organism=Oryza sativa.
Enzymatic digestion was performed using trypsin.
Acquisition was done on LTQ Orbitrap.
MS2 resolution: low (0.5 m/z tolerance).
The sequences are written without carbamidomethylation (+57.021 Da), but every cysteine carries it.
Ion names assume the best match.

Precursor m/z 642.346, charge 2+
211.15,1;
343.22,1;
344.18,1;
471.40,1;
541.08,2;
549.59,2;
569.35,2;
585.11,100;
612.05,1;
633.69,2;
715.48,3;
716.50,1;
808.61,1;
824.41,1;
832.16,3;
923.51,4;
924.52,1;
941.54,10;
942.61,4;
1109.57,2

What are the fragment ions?
y9++ = 549.59, b5 = 569.35, y10++ = 585.11, y6 = 715.48, y6 isotope = 716.50, b8 = 824.41, y8 = 941.54, y8 isotope = 942.61, b10 = 1109.57

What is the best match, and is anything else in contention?
1. DARPELAAVWR [99%]

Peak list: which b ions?
b5, b8 and b10.

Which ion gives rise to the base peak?
Ion y10++ is the peak at m/z 585.11: the last 10 residues (ARPELAAVWR), charge 2+.

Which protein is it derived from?
COP9 signalosome complex subunit 8 (Os04g0428900, A0A8J8XGD9), residues 70 to 80; the same sequence is also encoded elsewhere (other genes: 1).